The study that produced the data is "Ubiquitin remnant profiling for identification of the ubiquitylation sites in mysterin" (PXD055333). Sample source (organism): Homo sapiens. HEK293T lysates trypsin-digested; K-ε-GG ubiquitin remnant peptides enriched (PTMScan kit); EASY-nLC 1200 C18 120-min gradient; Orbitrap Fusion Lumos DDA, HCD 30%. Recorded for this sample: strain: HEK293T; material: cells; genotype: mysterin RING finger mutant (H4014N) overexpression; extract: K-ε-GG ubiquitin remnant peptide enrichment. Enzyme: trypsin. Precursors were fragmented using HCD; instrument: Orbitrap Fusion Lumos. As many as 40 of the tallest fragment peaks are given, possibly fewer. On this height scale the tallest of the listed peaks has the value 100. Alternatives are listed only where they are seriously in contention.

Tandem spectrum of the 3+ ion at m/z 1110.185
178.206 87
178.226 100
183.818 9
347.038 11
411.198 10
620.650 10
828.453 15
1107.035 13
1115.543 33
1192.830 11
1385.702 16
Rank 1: FSQEYESIDPGQQFTWENSNLEVNK(gg)PK
P(correct): 0.50
Not ruled out: FSQEYESIDPGQQFTWENSNLEVNKPK(gg), probability 0.10; anything else, probability 0.40
The fragments leave the site open.
Observed mass: 3327.533 Da
Identified fragments, assuming the first:
178.206 87 unknown
178.226 100 unknown
183.818 9 unknown
347.038 11 unknown
411.198 10 int. PGQQ
620.650 10 unknown
828.453 15 y6
1107.035 13 y18-NH3 2+
1115.543 33 y18 2+
1192.830 11 unknown
1385.702 16 y11